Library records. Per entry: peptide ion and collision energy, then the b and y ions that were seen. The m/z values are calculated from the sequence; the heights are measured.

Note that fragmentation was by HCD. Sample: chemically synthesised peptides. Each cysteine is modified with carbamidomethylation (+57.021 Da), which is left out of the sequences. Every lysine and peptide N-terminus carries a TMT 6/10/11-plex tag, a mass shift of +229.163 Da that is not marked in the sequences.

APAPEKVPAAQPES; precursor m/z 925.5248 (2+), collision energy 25
(301.2073 19) (b_1)
(332.1452 14) (y_3)
(460.2038 3) (y_4)
(469.2972 6) (b_3)
(576.3631 8) (b_7++)
(660.4080 8) (b_9++)
(691.3799 1) (y_11++)
(695.3926 3) (b_5)
(695.9266 11) (b_10++)
(699.3308 15) (y_7)
(759.9559 100) (b_11++)
(775.4248 17) (y_13++)
(798.3992 2) (y_8)
(808.4822 2) (b_12++)
(873.0035 22) (b_13++)
(1052.6505 2) (b_6)
(1151.7189 12) (b_7)
(1155.6571 1) (y_9)
(1381.7524 2) (y_11)
(1390.8458 2) (b_10)
(1518.9044 2) (b_11)
(1549.8423 4) (y_13)

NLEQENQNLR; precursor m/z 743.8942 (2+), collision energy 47
(175.1190 69) (y_1)
(288.2030 15) (y_2)
(344.2131 100) (b_1)
(387.1987 1) (y_6++)
(402.2459 8) (y_3)
(457.2972 52) (b_2)
(530.3045 7) (y_4)
(586.3398 72) (b_3)
(644.3475 16) (y_5)
(714.3984 27) (b_4)
(773.3900 4) (y_6)
(843.4410 15) (b_5)
(901.4486 8) (y_7)
(957.4839 8) (b_6)
(1030.4912 3) (y_8)
(1085.5425 1) (b_7)
(1143.5753 2) (y_9)

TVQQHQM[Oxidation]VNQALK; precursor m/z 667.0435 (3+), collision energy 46
(331.2179 35) (b_1)
(376.2757 60) (y_1)
(412.2348 29) (b_5++)
(430.2863 59) (b_2)
(476.2641 33) (b_6++)
(489.3598 36) (y_2)
(549.7818 3) (b_7++)
(558.3448 90) (b_3)
(560.3969 28) (y_3)
(686.4034 100) (b_4)
(688.4555 10) (y_4)
(802.4984 13) (y_5)
(823.4623 17) (b_5)
(901.5668 5) (y_6)
(951.5209 3) (b_6)

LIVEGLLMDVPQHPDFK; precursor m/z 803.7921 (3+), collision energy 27
(436.7450 18) (y_5++)
(523.3442 9) (y_2)
(549.3007 100) (y_7++)
(598.8349 73) (y_8++)
(735.4238 64) (y_4)
(837.9761 36) (b_13++)
(854.5549 9) (b_6)
(1097.5941 18) (y_7)
(1213.7064 27) (b_9)
(1312.7748 18) (b_10)